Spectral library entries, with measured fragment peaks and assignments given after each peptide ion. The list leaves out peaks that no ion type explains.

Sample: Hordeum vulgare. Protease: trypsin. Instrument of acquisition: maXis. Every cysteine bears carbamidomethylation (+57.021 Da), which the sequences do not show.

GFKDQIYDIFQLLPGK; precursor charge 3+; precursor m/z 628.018
• 967.456;12 b(8)
• 802.483;30 y(7)
• 689.369;31 b(6)
• 655.416;21 y(6)
• 638.389;16 y(6)-NH3
• 576.272;11 b(5)
• 558.277;10 b(5)-H2O
• 527.357;23 y(5)
• 414.275;43 y(4)
• 389.218;18 internal IFQ
• 301.189;100 y(3)
• 283.180;10 y(3)-H2O
Conf.: strong, 90%

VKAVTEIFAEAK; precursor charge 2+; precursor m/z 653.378
• 1078.586;83 y(10)
• 1007.548;32 y(9)
• 908.477;61 y(8)
• 807.425;31 y(7)
• 678.388;33 y(6)
• 565.303;47 y(5)
• 446.235;23 y(8)-NH3²⁺
• 418.232;43 y(4)
• 398.279;37 b(4)
• 390.204;24 internal EIF
• 329.187;43 y(3)-H2O
• 299.209;100 b(3)
• 282.180;18 b(3)-NH3
• 281.199;30 b(3)-H2O
Conf.: very strong, 99%